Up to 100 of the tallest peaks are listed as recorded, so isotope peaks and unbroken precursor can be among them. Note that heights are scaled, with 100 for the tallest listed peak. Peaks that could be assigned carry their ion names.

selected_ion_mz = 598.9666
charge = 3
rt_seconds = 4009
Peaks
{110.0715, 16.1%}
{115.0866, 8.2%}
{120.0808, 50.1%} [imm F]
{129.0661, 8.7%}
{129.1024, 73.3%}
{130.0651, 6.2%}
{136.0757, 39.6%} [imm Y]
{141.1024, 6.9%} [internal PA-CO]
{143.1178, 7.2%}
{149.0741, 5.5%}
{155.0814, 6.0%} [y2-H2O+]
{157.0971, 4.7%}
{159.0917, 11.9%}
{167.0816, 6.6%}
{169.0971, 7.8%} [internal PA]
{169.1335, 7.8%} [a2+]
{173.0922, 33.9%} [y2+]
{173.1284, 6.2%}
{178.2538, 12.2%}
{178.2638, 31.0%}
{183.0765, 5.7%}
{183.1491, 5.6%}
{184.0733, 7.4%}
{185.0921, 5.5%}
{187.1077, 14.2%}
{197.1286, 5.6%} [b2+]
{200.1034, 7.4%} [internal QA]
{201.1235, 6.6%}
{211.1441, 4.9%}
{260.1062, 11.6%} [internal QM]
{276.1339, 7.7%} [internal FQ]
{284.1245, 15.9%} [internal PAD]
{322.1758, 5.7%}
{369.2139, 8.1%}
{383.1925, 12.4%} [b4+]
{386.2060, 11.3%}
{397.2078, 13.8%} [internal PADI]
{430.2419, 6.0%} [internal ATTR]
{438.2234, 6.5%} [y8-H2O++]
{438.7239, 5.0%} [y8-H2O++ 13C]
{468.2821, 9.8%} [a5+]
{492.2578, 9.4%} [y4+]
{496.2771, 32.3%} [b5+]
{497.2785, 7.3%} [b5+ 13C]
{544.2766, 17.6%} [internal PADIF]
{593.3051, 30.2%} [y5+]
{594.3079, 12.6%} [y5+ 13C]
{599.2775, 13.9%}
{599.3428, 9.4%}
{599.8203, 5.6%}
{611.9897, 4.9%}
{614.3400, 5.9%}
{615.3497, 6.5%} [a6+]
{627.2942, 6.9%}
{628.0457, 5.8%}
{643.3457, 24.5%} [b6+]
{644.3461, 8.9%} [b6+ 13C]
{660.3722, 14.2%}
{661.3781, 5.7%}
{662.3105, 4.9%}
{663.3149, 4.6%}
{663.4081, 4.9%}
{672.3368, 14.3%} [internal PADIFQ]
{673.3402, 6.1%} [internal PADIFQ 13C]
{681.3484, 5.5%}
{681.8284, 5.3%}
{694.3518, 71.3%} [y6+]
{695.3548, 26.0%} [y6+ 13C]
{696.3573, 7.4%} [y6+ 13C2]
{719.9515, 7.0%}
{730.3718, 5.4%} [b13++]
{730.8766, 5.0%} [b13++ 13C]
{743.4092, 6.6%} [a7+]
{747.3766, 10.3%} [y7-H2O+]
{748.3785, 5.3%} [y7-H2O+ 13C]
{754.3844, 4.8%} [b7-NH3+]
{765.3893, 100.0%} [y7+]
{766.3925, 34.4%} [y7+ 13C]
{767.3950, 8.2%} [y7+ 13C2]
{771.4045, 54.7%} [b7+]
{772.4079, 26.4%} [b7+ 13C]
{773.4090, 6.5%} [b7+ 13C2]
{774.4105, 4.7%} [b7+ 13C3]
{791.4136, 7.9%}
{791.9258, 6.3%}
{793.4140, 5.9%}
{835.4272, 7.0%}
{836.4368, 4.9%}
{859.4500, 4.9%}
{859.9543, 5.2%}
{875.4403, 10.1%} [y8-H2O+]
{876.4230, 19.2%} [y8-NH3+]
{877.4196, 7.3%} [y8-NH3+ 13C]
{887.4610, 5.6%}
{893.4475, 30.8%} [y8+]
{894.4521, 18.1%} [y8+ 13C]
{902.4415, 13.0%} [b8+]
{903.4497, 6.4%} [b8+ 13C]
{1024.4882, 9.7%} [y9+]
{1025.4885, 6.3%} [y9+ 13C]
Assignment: VPADIFQMQATTRYPG
Conf.: 99%
Lower-ranked matches: n/a
Monoisotopic mass: 1793.8771 Da | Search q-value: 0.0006 | Neutral mass: 1793.878 Da | Stretches of unproven order: V1-P2, A3-D4, P15-G16

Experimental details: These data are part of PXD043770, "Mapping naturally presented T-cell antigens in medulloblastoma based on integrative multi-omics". The sample derives from Homo sapiens. Undigested sample; no protease applied. The measurements used Orbitrap Fusion Lumos as the mass spectrometer and HCD for fragmentation.